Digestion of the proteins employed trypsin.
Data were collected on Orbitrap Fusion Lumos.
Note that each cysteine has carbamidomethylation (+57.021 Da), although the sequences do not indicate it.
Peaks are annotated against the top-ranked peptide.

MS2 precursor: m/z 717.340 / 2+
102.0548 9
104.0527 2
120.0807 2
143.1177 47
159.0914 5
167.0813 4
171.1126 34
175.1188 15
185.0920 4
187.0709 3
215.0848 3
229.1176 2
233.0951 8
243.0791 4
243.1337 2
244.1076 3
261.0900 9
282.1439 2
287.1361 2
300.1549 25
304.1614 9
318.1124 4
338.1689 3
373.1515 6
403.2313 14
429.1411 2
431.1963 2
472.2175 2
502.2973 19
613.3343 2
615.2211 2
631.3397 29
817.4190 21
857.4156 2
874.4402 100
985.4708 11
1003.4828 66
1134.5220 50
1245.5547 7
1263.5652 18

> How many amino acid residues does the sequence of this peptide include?
Its length is 12 residues.

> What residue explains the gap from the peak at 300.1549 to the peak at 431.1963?
The difference is 131.0414, which corresponds to methionine (M), residue mass 131.0405.

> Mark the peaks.
y1 +R = 175.1188, y2 +E = 304.1614, y3 +V = 403.2313, y4 +V = 502.2973, y5 +E = 631.3397, y6 +W = 817.4190, y7 +G = 874.4402, y8 +E = 1003.4828, y9 +M = 1134.5220, y10 +E = 1263.5652, b2 +GL = 171.1126, b3 +E = 300.1549, b4 +M = 431.1963, y2-NH3 = 287.1361, y5-H2O = 613.3343, y7-NH3 = 857.4156, y8-H2O = 985.4708, y10-H2O = 1245.5547, b3-H2O = 282.1439, a2 = 143.1177, internal EG = 187.0709, internal EV = 229.1176, internal EM-CO = 233.0951, internal EM-H2O = 243.0791, internal LE = 243.1337, internal GW = 244.1076, internal EM = 261.0900, internal MEG = 318.1124, internal EGW = 373.1515, internal GWEV = 472.2175, imm E = 102.0548, imm M = 104.0527, imm W = 159.0914

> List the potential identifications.
GLEMEGWEVVER (confidence 0.99)

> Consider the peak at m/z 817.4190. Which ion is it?
That peak, m/z 817.4190, is y6: the last 6 residues (WEVVER), charge 1+.

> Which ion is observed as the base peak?
m/z 874.4402 is assigned as y7, that is, the last 7 residues (GWEVVER), charge 1+.

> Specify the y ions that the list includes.
y1, y2, y3, y4, y5, y6, y7, y8, y9 and y10.